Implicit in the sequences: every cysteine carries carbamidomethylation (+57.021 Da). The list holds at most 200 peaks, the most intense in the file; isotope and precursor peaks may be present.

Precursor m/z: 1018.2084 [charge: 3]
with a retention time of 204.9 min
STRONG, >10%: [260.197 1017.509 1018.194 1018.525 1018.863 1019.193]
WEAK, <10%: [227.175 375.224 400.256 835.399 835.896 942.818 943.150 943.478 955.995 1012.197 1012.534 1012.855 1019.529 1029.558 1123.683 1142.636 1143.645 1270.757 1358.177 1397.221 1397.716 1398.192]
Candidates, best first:
1. LLIGEHTKEMLECDLKIEQQGLVDLK (prob. 90%)
Modified residues: only the fixed ones
Intensity explained: 19%
Bond coverage: 7 of 25
Protein match: Bacterioferritin (bfr-II, Q88NX1)
Position in protein: 77-102
Protein's organism: Pseudomonas putida
Observed mass: 3051.603 Da
Fragment matches:
y2	260.20
b17 2+	1012.53
b24 2+ M+1	1397.72
y10	1142.64
b2	227.18
b24 2+	1397.22
y9	1029.56
b14 2+	835.40
y3	375.22
b14 2+ M+1	835.90
y24 3+	942.82
b16 2+	956.00
y10 M+1	1143.65
y11	1270.76
precursor-H2O 3+	1012.20

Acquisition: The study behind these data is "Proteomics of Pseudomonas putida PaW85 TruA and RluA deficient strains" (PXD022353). Taxonomy: Pseudomonas putida KT2440. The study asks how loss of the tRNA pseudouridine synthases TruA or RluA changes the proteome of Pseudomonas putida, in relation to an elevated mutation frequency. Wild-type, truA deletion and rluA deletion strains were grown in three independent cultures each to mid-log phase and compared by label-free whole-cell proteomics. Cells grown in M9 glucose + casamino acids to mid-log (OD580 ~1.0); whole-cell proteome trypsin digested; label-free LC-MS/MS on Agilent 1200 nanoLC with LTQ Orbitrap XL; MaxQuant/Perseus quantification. Digestion was done with trypsin. MS instrument: LTQ Orbitrap XL.